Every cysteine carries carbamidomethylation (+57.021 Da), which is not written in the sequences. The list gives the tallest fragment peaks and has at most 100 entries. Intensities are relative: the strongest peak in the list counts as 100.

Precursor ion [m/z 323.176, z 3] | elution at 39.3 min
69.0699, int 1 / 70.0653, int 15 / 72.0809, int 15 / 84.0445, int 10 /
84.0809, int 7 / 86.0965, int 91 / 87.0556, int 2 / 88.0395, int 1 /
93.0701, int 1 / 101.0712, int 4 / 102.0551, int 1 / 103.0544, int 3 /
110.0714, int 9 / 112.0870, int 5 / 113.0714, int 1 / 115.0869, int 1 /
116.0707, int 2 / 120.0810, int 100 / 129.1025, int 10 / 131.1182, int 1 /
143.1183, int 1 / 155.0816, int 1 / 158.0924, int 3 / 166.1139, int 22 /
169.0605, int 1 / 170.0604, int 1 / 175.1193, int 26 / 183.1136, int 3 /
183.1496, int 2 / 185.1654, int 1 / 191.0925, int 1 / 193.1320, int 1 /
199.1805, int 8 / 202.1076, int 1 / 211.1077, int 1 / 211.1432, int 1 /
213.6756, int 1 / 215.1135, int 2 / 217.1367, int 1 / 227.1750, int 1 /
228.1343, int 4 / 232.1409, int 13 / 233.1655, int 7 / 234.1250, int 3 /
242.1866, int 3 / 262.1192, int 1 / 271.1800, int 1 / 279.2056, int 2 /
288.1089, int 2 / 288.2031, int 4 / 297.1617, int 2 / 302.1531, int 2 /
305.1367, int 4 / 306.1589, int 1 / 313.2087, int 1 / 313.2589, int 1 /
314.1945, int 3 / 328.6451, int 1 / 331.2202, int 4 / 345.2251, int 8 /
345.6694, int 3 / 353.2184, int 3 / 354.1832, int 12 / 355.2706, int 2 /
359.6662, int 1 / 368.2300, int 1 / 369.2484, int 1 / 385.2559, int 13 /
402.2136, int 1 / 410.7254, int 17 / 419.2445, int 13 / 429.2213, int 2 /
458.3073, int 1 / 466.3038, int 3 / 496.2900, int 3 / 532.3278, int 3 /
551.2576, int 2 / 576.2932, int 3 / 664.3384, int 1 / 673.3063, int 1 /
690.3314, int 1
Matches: {"FLNFDRR": "99%"}
Molecular formula: C44H66N14O11
Theoretical neutral mass: 966.5035 Da
Bond coverage: 5 of 6
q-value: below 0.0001
Observed mass: 966.506 Da
Order taken from the database: F4-D5
Peak annotations: {"immonium L/I": 86.0965, "immonium N": 87.0556, "immonium D": 88.0395, "immonium R-NH3": 112.0870, "immonium F": 120.0810, "y(1)-NH3": 158.0924, "y(2)++": 166.1139, "y(1)": 175.1193, "y(3)-NH3++": 215.1135, "int. LN": 228.1343, "a(2)": 233.1655, "int. NF-CO": 234.1250, "int. NF": 262.1192, "y(4)++": 297.1617, "y(2)-H2O": 313.2087, "y(2)-NH3": 314.1945, "y(2)": 331.2202, "y(5)-NH3++": 345.6694, "y(5)++": 354.1832, "y(6)-NH3++": 402.2136, "y(6)++": 410.7254, "y(3)-NH3": 429.2213, "y(4)-NH3": 576.2932, "y(5)-NH3": 690.3314}

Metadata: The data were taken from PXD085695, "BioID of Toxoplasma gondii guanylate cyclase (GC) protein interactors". The origin of the sample is Toxoplasma gondii RH. Conditions of this sample: strain: RH; material: tachyzoites (purified from human foreskin fibroblasts); treatment: biotin 160 µM; time: 18 h; medium: D10 medium on human foreskin fibroblasts; extract: streptavidin pull-down of biotinylated proteins, on-bead trypsin digest. Cleaved with trypsin. Acquired on Q Exactive.